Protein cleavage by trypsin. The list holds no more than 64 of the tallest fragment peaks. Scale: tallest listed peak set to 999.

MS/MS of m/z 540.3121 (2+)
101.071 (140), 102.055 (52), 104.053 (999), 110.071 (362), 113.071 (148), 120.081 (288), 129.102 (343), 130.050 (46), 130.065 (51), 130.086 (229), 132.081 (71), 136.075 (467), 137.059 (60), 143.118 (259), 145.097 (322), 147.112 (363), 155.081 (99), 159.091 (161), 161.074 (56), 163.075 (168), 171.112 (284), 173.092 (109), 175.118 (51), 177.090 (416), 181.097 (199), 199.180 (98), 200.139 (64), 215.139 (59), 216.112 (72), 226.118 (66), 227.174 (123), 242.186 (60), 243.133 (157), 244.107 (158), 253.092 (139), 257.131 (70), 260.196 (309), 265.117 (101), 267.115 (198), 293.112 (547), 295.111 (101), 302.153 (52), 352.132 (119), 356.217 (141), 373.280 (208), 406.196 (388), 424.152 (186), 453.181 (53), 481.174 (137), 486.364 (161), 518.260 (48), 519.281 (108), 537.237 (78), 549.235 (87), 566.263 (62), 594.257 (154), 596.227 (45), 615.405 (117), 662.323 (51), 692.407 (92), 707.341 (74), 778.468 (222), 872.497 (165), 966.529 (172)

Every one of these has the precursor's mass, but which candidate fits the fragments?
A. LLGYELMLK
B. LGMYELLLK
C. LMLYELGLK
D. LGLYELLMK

B, i.e. LGMYELLLK. b and y ions matched to peaks: 4 for A, 11 for B, 3 for C and 3 for D.

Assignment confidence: 0.99
Explained peaks: 104.05 (M immonium) | 136.08 (Y immonium) | 406.20 (int YEL) | 147.11 (y1) | 129.10 (y1-H2O) | 260.20 (y2) | 171.11 (b2) | 143.12 (a2) | 130.09 (y1-NH3) | 778.47 (y6) | 373.28 (y3) | 424.15 (int MYE) | 966.53 (y8) | 486.36 (y4) | 594.26 (b5) | 356.22 (int ELL) | 481.17 (int GMYE) | 352.13 (int GMY) | 615.41 (y5) | 519.28 (int YELL) | 537.24 (int MYEL) | 707.34 (b6) | 566.26 (a5) | 242.19 (y2-H2O) | 102.06 (E immonium) | 302.15 (b3)